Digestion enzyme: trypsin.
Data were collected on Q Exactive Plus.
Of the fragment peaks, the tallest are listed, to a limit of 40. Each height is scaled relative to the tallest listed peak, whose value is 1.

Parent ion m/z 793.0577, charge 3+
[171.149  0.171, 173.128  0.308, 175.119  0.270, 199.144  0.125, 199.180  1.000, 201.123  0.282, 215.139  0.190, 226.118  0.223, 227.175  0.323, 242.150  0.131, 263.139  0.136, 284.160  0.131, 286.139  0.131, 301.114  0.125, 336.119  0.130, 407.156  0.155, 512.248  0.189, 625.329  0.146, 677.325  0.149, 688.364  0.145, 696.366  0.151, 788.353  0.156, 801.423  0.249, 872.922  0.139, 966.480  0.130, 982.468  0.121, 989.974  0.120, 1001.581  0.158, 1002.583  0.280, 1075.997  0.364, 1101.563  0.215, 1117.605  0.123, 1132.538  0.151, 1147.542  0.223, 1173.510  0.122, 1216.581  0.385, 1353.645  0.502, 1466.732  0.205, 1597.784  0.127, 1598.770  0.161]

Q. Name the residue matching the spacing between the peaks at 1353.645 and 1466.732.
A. Observed difference: 113.087. Matching residue: leucine or isoleucine (L/I). Residue mass: 113.084.

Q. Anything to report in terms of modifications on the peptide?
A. No modifications to list.

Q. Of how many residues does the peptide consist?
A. 20 residues long.

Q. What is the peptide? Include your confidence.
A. ILGDYAFMLHDYELALSSYR, 99%

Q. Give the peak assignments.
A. a2 = 199.180; y11 = 1353.645; y10 = 1216.581; y18²⁺ = 1075.997; b2 = 227.175; internal LS-CO = 173.128; internal LS = 201.123; y1 = 175.119; y9 = 1101.563; y12 = 1466.732; y4 = 512.248; internal GDYA = 407.156; y19²⁺ = 1132.538; y6 = 696.366; y11²⁺ = 677.325; y5 = 625.329; y14²⁺ = 872.922; internal LGD = 286.139; internal GDY = 336.119; y13 = 1597.784; y16²⁺ = 989.974

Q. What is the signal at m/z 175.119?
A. The identity of the m/z 175.119 peak is y1: the last residue (R), charge 1+.

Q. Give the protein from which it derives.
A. Tetratricopeptide repeat (TPR)-like superfamily protein (TRAPPC8, F4KCR0), residues 337 to 356; the same sequence is also encoded elsewhere (other genes: 3).

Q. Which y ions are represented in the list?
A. y1, y4, y5, y6, y9, y10, y11, y12, y13, y14, y16, y18 and y19.

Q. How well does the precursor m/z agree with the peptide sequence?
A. Error in ppm: +2.2 (calculated m/z 793.0559).